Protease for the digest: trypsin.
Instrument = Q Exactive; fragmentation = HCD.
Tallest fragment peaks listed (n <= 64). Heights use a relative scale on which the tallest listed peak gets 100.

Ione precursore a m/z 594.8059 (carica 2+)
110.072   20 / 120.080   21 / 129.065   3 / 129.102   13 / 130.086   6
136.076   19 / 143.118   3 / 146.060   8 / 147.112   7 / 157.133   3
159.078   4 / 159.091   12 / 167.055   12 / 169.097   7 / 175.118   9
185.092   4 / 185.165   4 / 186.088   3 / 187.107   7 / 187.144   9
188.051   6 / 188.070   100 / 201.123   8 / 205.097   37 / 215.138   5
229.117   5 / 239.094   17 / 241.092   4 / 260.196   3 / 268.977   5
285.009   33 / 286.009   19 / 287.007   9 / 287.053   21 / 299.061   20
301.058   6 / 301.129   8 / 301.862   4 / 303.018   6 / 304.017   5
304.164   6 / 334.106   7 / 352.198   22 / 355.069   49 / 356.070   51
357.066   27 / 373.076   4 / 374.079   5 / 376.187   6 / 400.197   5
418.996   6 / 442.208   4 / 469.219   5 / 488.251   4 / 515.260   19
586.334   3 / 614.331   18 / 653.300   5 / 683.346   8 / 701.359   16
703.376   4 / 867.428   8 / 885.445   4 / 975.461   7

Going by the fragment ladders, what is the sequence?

The precursor sits at m/z 594.8059 with charge 2+, so the neutral mass is 1187.597 Da.

y series (read from the C-terminus; start 19.018, water plus a proton):
y1 205.097: +186.079 = W
y2 304.164: +99.067 = V
y4 488.251: +184.087 = a gap that may be P + S (this step gives no order)
Taking the last y ion from MH+ leaves 700.35 = a gap, not read here

b-ion series, N-terminus onward, starting at 1.007 (a proton):
b2 215.138: +214.131 = a gap that may be L/I + T (this step gives no order)
b3 352.198: +137.060 = H
b4 515.260: +163.062 = Y
b5 614.331: +99.071 = V
b6 701.359: +87.028 = S
b8 885.445: +184.086 = a gap that may be P + S (this step gives no order)
From the final b ion to the whole peptide (MH+ minus water): 285.15 = a gap that may be E + R, or V + W (this step gives no order)

What the steps support is {214.131}HYVS{184.086}VW; they leave the rest open.

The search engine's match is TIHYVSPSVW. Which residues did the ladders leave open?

TI weighs 214.132, for the gap of 214.131.
PS weighs 184.085, for the gap of 184.086.
Calculated mass 1187.598 Da; observed 1187.597 Da.

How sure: high, 99%
Fragment matches: imm(H) (110.072); imm(Y) (136.076); imm(W) (159.091); a(2) (187.144); y(1) (205.097); b(2) (215.138); y(2) (304.164); b(3) (352.198); HYV internal (400.197); y(4) (488.251); b(4) (515.260); a(5) (586.334); b(5) (614.331); b(6)-18 (683.346); b(6) (701.359); b(8)-18 (867.428); b(8) (885.445)